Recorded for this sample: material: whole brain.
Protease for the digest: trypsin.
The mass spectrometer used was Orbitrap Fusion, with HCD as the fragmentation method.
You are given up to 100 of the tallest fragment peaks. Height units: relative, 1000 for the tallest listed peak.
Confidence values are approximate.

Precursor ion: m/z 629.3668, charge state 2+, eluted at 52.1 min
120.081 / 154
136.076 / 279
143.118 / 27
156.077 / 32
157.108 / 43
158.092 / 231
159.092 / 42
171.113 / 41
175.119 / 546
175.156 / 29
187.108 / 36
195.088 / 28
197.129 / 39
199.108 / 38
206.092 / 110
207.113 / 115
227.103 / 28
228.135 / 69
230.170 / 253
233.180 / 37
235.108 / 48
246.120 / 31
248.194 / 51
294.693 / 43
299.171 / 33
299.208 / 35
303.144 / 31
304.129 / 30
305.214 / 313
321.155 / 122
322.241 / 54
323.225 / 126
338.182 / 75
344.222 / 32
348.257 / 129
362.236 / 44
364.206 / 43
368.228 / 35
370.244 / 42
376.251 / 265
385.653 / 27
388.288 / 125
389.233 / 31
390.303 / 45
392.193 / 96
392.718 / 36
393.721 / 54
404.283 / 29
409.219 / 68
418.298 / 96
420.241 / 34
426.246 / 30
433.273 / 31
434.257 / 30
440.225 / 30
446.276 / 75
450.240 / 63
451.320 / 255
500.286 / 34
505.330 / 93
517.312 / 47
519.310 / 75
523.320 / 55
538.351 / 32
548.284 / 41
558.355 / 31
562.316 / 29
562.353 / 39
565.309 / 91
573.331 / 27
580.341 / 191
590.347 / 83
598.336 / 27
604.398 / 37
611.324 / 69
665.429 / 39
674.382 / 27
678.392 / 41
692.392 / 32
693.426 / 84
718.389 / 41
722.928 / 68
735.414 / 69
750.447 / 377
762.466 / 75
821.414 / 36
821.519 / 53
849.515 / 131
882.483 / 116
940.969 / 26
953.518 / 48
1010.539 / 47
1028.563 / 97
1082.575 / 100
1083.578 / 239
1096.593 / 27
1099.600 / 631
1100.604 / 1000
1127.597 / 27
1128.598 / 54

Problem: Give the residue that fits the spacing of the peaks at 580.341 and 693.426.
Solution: For a gap of 113.085, the match is leucine or isoleucine (L/I), with residue mass 113.084.

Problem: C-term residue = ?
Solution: Residue: arginine (R).

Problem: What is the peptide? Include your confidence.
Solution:
#1 [+304.2071]-AFGLGVAYR	99%

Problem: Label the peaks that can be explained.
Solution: y1 175.12, y2 338.18, y3 409.22, y5 565.31, y6 678.39, y7 735.41, y8 882.48, b1 376.25, b2 523.32, b3 580.34, b4 693.43, b5 750.45, b6 849.52, y1-H2O 157.11, y1-NH3 158.09, y2-NH3 321.16, y3-NH3 392.19, y5-NH3 548.28, y7-NH3 718.39, a1 348.26, a4 665.43, a6 821.52, internal-GLG 228.14, Imm-F 120.08, Imm-Y 136.08, intact tag 305.21

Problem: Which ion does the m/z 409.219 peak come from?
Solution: The peak at m/z 409.219 is assigned to y3, which represents the last 3 residues (AYR), charge 1+.

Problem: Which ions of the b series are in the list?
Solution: b1, b2, b3, b4, b5 and b6.

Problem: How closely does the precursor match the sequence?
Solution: Calculated m/z: 629.3674; error: -0.9 ppm.

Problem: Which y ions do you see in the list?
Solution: y1, y2, y3, y5, y6, y7 and y8.